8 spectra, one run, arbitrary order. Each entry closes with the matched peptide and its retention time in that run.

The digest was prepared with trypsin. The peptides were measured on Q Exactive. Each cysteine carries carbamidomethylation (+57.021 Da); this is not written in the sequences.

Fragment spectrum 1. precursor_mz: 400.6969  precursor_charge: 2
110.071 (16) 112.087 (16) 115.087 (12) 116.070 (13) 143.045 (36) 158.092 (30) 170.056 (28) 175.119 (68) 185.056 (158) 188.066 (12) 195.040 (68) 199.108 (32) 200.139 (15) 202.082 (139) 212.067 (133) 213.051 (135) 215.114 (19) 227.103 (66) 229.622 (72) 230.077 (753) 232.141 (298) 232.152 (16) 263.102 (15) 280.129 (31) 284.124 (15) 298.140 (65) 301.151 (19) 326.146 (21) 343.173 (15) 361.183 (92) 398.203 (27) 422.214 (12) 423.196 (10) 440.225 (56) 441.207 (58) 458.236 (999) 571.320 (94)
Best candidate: DNIPEGR
Est. probability: 99%
Identified fragments: 112.087 immonium R-NH3, 158.092 y1-NH3, 175.119 y1, 199.108 int PE-CO, 202.082 a2, 212.067 b2-H2O, 213.051 b2-NH3, 215.114 y2-NH3, 227.103 int PE, 229.622 y4^2, 230.077 b2, 232.141 y2, 284.124 int PEG, 343.173 y3-H2O, 361.183 y3, 440.225 y4-H2O, 441.207 y4-NH3, 458.236 y4, 571.320 y5
Eluted at 5.5 min

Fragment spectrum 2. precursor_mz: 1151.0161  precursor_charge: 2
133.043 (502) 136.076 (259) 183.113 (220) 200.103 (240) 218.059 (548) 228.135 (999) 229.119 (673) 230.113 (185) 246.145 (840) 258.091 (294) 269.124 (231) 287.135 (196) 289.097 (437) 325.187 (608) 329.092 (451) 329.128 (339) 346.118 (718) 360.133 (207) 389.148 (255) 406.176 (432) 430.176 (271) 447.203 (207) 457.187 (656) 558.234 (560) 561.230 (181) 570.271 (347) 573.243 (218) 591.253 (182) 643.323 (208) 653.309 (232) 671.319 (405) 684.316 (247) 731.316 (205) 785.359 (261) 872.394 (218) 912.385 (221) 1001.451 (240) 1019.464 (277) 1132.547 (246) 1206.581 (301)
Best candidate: TPCAQLNSFLQEYGTQGCQV
Est. probability: 99%
Identified fragments: 133.043 immonium C(cam), 136.076 immonium Y, 200.103 int AQ, 218.059 int GC, 228.135 y2-H2O, 229.119 y2-NH3, 230.113 int TQ, 246.145 y2, 258.091 int PC, 269.124 int GTQ-H2O, 287.135 int GTQ, 289.097 int CQ, 329.128 int PCA, 346.118 int QGC, 360.133 int CAQ, 389.148 y3-NH3, 406.176 y3, 430.176 b4, 457.187 int PCAQ, 558.234 b5, 570.271 int PCAQL, 591.253 y5, 643.323 a6, 653.309 b6-H2O, 671.319 b6, 684.316 int PCAQLN, 731.316 y7-H2O, 785.359 b7, 872.394 b8, 912.385 y8, 1001.451 b9-H2O, 1019.464 b9, 1132.547 b10
Eluted at 41.8 min

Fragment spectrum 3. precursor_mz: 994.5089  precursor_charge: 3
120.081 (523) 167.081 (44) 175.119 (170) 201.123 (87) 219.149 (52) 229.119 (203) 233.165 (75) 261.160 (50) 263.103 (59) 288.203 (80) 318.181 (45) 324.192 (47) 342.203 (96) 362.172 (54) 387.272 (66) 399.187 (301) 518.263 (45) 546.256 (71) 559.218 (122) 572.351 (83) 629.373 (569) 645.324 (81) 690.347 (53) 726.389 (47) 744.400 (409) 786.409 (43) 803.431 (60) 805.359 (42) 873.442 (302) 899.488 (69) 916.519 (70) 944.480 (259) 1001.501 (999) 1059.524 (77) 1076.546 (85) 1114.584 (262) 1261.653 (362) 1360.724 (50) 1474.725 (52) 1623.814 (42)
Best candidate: EVIFNSLLCPSVDFVFLGAEDGGQVLR
Est. probability: 99%
Identified fragments: 120.081 immonium F, 175.119 y1, 201.123 a2, 229.119 b2, 233.165 int IF-CO, 261.160 int IF, 263.103 int DF, 288.203 y2, 318.181 int FLG, 324.192 b3-H2O, 342.203 b3, 362.172 int VDF, 387.272 y3, 399.187 int PSVD, 546.256 int PSVDF, 572.351 y5, 629.373 y6, 645.324 int PSVDFV, 690.347 b6, 726.389 y7-H2O, 744.400 y7, 786.409 b7-NH3, 803.431 b7, 873.442 y8, 899.488 b8-NH3, 916.519 b8, 944.480 y9, 1001.501 y10, 1059.524 b9-NH3, 1076.546 b9, 1114.584 y11, 1261.653 y12, 1360.724 y13, 1474.725 b13
Eluted at 58.2 min

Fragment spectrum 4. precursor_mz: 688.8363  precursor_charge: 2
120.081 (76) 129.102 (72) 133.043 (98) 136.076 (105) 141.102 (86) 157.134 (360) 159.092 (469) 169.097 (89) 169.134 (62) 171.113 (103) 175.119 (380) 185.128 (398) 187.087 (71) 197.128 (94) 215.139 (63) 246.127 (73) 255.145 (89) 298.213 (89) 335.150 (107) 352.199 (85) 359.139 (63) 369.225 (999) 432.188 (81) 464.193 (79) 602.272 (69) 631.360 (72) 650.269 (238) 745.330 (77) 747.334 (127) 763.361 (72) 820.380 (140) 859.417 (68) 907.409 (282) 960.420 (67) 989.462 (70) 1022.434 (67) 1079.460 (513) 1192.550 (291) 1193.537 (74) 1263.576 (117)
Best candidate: LALGDSGLWECR
Est. probability: 99%
Identified fragments: 133.043 immonium C(cam), 157.134 a2, 159.092 immonium W, 171.113 int LG, 175.119 y1, 185.128 b2, 298.213 b3, 335.150 y2, 464.193 y3, 650.269 y4, 763.361 y5, 820.380 y6, 907.409 y7, 1022.434 y8, 1079.460 y9, 1192.550 y10, 1263.576 y11
Eluted at 33.5 min

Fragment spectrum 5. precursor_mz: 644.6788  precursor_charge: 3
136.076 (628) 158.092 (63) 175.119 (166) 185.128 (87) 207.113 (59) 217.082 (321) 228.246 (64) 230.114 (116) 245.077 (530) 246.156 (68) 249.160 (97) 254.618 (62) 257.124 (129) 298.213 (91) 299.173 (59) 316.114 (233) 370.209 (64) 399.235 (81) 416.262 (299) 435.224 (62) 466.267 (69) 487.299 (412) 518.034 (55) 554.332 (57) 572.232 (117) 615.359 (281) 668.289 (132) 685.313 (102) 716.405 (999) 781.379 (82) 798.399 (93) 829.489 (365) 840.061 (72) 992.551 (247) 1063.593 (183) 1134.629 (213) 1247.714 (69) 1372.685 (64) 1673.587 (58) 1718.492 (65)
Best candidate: DEAANALLAAYITQAGLAR
Est. probability: 99%
Identified fragments: 136.076 immonium Y, 158.092 y1-NH3, 175.119 y1, 185.128 int AL, 217.082 a2, 230.114 int TQ, 245.077 b2, 246.156 y2, 257.124 int AAN, 298.213 int ALL, 299.173 int NAL, 316.114 b3, 370.209 int ANAL, 399.235 y4-NH3, 416.262 y4, 487.299 y5, 572.232 b6, 615.359 y6, 668.289 b7-NH3, 685.313 b7, 716.405 y7, 781.379 b8-NH3, 798.399 b8, 829.489 y8, 992.551 y9, 1063.593 y10, 1134.629 y11, 1247.714 y12
Eluted at 47.5 min

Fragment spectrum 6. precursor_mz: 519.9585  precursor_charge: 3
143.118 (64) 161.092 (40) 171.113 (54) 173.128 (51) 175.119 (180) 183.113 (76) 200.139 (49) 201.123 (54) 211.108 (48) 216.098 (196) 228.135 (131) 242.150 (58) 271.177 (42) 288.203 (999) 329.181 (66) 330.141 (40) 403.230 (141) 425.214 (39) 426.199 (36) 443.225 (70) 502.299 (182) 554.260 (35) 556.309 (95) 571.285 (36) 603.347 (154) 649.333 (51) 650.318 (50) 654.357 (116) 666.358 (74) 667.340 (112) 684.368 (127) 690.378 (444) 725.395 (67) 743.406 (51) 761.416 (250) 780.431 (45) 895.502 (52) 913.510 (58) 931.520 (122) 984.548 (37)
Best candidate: LNTNIAGLASTVDIR
Est. probability: 99%
Identified fragments: 143.118 int GL-CO, 171.113 int GL, 173.128 int TV-CO, 175.119 y1, 183.113 int TV-H2O, 200.139 a2, 201.123 int TV, 211.108 b2-NH3, 216.098 int NT, 228.135 b2, 242.150 int IAG, 271.177 y2-NH3, 288.203 y2, 329.181 b3, 330.141 int NTN, 403.230 y3, 425.214 b4-H2O, 426.199 b4-NH3, 443.225 b4, 502.299 y4, 556.309 b5, 603.347 y5, 666.358 b7-H2O, 667.340 b7-NH3, 684.368 b7, 690.378 y6, 743.406 y7-H2O, 761.416 y7, 780.431 b8-NH3, 913.510 y9-H2O, 931.520 y9, 984.548 y10-H2O
Eluted at 37.2 min

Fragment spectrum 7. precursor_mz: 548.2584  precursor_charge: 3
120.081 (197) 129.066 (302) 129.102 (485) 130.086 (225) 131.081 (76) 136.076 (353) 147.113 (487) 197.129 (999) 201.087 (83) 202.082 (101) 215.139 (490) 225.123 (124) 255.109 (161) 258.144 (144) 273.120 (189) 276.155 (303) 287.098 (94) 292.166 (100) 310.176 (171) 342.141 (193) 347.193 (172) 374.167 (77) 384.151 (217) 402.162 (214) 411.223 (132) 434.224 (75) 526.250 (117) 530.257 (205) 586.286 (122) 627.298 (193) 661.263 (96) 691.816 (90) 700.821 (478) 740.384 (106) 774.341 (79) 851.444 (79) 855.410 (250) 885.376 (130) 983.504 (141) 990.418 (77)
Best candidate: EIGGDGMKDITDTYK
Est. probability: 99%
Identified fragments: 129.102 y1-H2O, 130.086 y1-NH3, 136.076 immonium Y, 147.113 y1, 215.139 a2, 225.123 b2-H2O, 287.098 int GGDG, 292.166 y2-H2O, 310.176 y2, 411.223 y3, 526.250 y4, 586.286 y10^2, 627.298 y5, 691.816 y13-H2O^2, 700.821 y13^2, 740.384 y6, 855.410 y7, 885.376 b9-H2O, 983.504 y8
Eluted at 23.6 min

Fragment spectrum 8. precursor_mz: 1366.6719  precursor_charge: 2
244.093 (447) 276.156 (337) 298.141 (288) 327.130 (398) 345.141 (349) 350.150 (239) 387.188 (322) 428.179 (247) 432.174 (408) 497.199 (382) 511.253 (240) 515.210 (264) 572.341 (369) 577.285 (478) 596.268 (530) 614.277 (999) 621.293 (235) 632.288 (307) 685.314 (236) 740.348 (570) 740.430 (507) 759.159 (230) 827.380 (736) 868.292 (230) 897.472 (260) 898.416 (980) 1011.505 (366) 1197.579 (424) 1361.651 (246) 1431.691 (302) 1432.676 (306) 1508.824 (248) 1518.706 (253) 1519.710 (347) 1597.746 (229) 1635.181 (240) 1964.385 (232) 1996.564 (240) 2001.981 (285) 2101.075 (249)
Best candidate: STQDTVVALDALSAYWIASYTAEEK
Est. probability: 99%
Identified fragments: 244.093 int QD, 276.156 y2, 327.130 int TQD-H2O, 345.141 int TQD, 350.150 int YW, 387.188 y3-H2O, 432.174 b4, 515.210 b5-H2O, 577.285 y5, 614.277 b6-H2O, 632.288 b6, 740.348 y6, 827.380 y7, 897.472 b9-H2O, 898.416 y8, 1011.505 y9, 1197.579 y10, 1431.691 y12, 1518.706 y13, 1519.710 y13 13C, 2001.981 y18, 2101.075 y19
Eluted at 57.1 min